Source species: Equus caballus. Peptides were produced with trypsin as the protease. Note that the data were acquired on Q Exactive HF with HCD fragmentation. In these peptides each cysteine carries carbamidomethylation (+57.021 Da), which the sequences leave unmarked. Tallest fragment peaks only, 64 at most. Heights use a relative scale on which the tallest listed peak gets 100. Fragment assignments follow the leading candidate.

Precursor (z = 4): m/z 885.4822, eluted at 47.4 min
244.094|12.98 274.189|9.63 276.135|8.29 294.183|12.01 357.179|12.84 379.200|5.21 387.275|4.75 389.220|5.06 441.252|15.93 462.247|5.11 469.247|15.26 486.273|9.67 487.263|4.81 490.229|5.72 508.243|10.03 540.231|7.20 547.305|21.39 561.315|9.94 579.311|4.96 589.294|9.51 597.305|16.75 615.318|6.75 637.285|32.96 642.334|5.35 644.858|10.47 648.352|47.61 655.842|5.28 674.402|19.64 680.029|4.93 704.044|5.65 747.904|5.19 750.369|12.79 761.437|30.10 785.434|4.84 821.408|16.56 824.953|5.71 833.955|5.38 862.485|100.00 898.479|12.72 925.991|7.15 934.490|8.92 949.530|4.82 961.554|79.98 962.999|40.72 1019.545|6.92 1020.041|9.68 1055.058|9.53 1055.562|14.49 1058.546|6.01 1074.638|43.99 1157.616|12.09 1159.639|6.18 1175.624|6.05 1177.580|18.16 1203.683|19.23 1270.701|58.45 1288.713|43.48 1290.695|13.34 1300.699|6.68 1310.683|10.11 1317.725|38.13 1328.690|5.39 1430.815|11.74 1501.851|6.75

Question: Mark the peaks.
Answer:
y2: 274.19
y3: 387.28
y4: 547.31
y5: 648.35
y6: 761.44
y7: 862.49
y8: 961.55
y9: 1074.64
y10: 1203.68
y11: 1317.73
y12: 1430.82
y13: 1501.85
b5: 615.32
b10: 1175.62
b11: 1288.71
b11(2+): 644.86
b15(2+): 833.96
b16(2+): 898.48
b17(2+): 963.00
b18(2+): 1019.55
b19(2+): 1055.06
y18-H2O(2+): 1020.04
b4-H2O: 469.25
b5-H2O: 597.31
b9-H2O: 1058.55
b10-H2O: 1157.62
b10-H2O(2+): 579.31
b11-H2O: 1270.70
b15-H2O(2+): 824.95
internal NE: 244.09
internal FQ: 276.14
internal LNE: 357.18
internal PPPS: 379.20
internal LFQ: 389.22
internal PQVH: 462.25
internal PLFQ: 486.27
internal PPPSE: 508.24
internal PPSEE: 540.23
internal PQVHV: 561.32
internal PPPSEE: 637.29
internal PQVHVL: 674.40
b19(2+)+i: 1055.56

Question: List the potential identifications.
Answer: EPLFQPQVHVLPPPSEELALNELVTLTCLVR - 0.99